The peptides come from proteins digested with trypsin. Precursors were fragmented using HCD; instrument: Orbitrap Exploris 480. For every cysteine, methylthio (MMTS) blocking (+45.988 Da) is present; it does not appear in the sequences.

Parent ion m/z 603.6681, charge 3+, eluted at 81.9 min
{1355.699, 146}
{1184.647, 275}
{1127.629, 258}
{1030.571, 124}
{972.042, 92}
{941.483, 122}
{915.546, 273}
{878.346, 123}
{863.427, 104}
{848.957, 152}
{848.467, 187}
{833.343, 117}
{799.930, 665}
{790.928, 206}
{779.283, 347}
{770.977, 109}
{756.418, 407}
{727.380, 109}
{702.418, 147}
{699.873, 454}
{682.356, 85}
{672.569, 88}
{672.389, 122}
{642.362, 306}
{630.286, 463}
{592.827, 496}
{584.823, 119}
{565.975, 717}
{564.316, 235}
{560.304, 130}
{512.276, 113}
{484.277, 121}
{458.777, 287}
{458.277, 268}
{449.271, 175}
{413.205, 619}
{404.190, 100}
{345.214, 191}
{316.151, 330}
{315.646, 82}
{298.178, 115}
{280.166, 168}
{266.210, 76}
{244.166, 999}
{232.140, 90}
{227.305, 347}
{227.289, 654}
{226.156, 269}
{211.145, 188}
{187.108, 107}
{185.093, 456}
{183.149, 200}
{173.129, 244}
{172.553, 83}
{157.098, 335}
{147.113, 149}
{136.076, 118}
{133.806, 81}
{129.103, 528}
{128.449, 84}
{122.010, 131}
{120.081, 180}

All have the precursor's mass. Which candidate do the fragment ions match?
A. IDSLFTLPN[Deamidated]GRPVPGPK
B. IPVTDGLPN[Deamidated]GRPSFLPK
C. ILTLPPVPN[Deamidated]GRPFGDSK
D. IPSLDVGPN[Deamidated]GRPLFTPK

D = IPSLDVGPN[Deamidated]GRPLFTPK.

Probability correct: 0.99
Labelled peaks:
mz,ion
147.113,y1
244.166,y2
345.214,y3
702.418,y6
915.546,y8
458.277,y8^2+
1030.571,y9
1127.629,y10
564.316,y10^2+
1184.647,y11
592.827,y11^2+
642.362,y12^2+
699.873,y13^2+
756.418,y14^2+
799.930,y15^2+
848.467,y16^2+
565.975,y16^3+
211.145,b2
298.178,b3
129.103,y1-18
226.156,y2-18
449.271,y8-18^2+
790.928,y15-18^2+
280.166,b3-18
183.149,a2
157.098,internal-VG
185.093,internal-PS
316.151,internal-SLD
413.205,internal-PSLD
512.276,internal-PSLDV
120.081,Imm-F
458.777,y8^2+ M+1